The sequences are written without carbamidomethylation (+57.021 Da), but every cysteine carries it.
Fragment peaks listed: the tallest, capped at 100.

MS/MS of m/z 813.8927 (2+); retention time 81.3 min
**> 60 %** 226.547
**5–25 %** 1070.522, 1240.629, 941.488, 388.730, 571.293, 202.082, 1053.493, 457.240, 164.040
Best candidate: SNGQGLEQLENYFK (confidence 90%)
PTMs: none
Elemental formula: C71H107N19O25
Calculated monoisotopic mass: 1625.7686 Da
Precursor mass error: +1.4 ppm
Bond coverage: 6 of 13
Protein match: Small ribosomal subunit protein bS6 (rpsF, A0A7V4KD41)
Residues: 68-81
Observed mass: 1625.771 Da
Residues whose order the peaks leave open: S1-N2, G3-Q4, G5-L6, Q8-E10, Y12-K14
Ions assigned: {"1070.522": "y(8)", "1240.629": "y(10)", "941.488": "y(7)", "571.293": "y(4)", "202.082": "b(2)", "1053.493": "y(8)-NH3", "457.240": "y(3)"}

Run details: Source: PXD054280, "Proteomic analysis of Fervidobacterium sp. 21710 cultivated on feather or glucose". Proteins extracted by bead-beating, short SDS-PAGE migration, single band excised, cysteines alkylated, trypsin digestion; peptides analysed on Orbitrap Exploris 480 in data-dependent mode; spectral counting. Protease for the digest: trypsin. Run on Orbitrap Exploris 480.